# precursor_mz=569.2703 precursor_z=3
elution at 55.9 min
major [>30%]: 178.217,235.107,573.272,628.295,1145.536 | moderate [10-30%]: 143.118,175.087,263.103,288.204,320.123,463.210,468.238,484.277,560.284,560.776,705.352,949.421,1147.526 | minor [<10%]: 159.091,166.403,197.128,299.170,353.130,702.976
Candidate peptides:
#1 DFGIQPVEDK[GG]GAC[Carbamidomethyl]R [fairly confident]
Calculated mass: 1704.7890 Da
Share of listed intensity explained: 64%
Bond coverage: 6 of 13
Protein: Ataxin-7-like protein 3B (ATXN7L3B, Q96GX2)
Location: 58-71
Taxon: Homo sapiens
Order not fixed by the main ion series: D1-F2, I4-Q5, P6-V7, E8-D9, G11-R14
What each peak is: PV internal 197.13, a2 235.11, b2 263.10, GIQ internal 299.17, b3 320.12, y4 463.21, y9(2+) 573.27, y10-H2O(2+) 628.30, y5 705.35, y7 949.42, y9 1145.54

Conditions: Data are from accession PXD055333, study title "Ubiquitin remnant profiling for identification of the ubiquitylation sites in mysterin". Source species: Homo sapiens. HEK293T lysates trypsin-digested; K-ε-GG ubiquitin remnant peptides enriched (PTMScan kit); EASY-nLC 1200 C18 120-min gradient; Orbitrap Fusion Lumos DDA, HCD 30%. Recorded for this sample: strain: HEK293T; material: cells; genotype: mysterin RING finger and RZ finger mutant (H4014N/H4509A) overexpression; extract: K-ε-GG ubiquitin remnant peptide enrichment. Cleaved with trypsin. How were the spectra acquired? On Orbitrap Fusion Lumos, using HCD.